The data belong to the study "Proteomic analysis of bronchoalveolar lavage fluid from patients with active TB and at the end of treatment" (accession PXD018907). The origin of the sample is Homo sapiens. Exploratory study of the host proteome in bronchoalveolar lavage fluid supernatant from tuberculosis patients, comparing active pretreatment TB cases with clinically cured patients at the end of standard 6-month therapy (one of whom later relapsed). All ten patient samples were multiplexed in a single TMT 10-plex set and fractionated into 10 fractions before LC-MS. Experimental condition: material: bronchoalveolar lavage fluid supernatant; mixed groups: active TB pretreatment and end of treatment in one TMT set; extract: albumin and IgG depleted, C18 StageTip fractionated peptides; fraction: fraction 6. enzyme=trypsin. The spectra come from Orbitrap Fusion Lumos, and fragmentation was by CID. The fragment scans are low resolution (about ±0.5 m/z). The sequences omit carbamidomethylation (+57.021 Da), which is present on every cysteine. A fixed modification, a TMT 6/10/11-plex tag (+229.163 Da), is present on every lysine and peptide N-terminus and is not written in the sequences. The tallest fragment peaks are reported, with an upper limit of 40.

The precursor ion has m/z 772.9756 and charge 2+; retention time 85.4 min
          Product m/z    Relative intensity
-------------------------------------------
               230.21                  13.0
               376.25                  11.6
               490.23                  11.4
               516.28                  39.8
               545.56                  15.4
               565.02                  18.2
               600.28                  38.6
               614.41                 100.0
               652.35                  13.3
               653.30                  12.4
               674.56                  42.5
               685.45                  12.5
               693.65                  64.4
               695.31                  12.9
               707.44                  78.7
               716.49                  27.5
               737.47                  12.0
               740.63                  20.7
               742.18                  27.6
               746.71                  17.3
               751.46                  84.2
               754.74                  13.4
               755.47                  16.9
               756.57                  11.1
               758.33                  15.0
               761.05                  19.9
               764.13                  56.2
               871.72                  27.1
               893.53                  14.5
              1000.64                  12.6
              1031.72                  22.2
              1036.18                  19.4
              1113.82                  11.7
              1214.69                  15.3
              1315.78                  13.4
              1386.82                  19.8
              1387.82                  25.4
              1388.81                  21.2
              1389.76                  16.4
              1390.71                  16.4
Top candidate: TTIEKPVWL (99%)
Calculated monoisotopic mass: 1543.9380 Da | Mass error: -0.8 ppm | Matched intensity: 42% | Bonds covered: 8 of 8 | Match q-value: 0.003 | Specificity: one end was not made by the enzyme
Labelled peaks: 516.28 is b5^2, 545.56 is b3, 565.02 is b6^2, 614.41 is b7^2, 674.56 is b4, 707.44 is b8^2, 764.13 is prec-H2O^2, 871.72 is y5, 1000.64 is y6, 1031.72 is b5, 1113.82 is y7, 1214.69 is y8